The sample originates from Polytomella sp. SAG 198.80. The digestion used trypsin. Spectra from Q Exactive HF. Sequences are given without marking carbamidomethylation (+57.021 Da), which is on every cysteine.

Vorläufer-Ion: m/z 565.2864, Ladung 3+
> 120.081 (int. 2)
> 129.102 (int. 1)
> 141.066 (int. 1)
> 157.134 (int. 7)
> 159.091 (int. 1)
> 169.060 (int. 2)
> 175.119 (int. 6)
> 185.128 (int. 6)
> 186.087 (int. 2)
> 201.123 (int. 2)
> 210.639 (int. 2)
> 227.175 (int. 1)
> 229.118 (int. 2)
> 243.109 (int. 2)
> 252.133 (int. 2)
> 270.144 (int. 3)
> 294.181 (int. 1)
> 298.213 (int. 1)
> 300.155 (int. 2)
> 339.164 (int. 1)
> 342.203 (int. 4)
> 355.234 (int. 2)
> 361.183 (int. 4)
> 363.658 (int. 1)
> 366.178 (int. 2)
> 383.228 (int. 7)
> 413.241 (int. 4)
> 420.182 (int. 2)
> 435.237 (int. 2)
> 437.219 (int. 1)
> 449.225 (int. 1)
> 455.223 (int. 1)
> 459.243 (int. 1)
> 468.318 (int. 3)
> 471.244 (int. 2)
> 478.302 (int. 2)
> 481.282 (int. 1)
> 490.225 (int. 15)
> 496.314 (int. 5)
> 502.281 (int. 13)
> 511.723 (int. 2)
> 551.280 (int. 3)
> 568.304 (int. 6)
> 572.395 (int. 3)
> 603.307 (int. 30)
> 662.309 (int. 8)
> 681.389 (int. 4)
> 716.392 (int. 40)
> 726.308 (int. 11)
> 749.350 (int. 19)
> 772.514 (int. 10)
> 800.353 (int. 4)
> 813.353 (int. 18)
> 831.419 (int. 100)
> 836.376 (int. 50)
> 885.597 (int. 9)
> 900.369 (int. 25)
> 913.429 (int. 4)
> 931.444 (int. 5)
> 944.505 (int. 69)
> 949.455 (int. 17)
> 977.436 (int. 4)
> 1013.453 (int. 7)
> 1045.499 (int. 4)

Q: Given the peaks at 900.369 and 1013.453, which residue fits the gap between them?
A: Measured gap 113.084 versus residue mass 113.084: a match to leucine or isoleucine (L/I).

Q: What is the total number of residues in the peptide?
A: A total of 15 residues.

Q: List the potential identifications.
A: ANPTALLLSSCMM(+15.99)LR 0.90 or ANPTALLLSSCM(+15.99)MLR 0.05
The peaks do not settle the modification site.

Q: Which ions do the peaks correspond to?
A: 169.060 (b2-NH3), 175.119 (y1), 186.087 (b2), 363.658 (y5++), 366.178 (b4-H2O), 435.237 (y3), 455.223 (b5), 502.281 (y4-CH4SO), 551.280 (b6-NH3), 568.304 (b6), 662.309 (y5-CH4SO), 681.389 (b7), 726.308 (y5), 836.376 (y7-CH4SO), 900.369 (y7), 949.455 (y8-CH4SO), 1013.453 (y8)